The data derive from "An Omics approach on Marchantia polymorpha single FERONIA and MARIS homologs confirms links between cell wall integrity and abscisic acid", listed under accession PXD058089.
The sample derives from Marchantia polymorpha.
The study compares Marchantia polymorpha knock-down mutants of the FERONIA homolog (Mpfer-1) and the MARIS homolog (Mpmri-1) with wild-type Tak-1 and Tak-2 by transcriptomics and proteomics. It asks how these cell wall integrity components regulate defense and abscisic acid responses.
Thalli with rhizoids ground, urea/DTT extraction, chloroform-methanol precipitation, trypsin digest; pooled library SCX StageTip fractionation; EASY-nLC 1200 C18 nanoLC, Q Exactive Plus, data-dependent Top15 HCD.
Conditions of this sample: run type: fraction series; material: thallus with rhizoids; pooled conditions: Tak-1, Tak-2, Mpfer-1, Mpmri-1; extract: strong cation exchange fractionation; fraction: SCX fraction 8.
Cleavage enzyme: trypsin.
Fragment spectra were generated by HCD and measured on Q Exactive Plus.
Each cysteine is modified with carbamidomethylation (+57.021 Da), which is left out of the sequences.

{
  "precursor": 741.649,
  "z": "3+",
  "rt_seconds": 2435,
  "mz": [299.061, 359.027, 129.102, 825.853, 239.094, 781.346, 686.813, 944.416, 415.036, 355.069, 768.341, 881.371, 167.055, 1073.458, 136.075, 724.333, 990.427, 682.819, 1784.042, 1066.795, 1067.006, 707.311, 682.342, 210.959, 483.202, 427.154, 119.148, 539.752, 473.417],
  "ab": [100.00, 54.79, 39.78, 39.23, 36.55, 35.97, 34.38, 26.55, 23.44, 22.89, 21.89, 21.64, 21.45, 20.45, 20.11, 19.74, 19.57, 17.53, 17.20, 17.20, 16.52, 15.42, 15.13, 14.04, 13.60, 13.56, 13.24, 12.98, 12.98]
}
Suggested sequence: ENGGSQDYGGGKEYGGSFGSNR
Reliability: highly likely
Bond coverage: 8 of 21
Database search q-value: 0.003
Order taken from the database: E1-N2, G3-Q6, G9-K12, G16-R22
Peaks accounted for: 724.333 -> y7, 781.346 -> y8, 944.416 -> y9, 1073.458 -> y10, 686.813 -> y14^2+, 768.341 -> y15^2+, 825.853 -> y16^2+, 990.427 -> y20^2+, 707.311 -> y7-17, 881.371 -> y17-17^2+, 427.154 -> b5-18, 136.075 -> immonium Y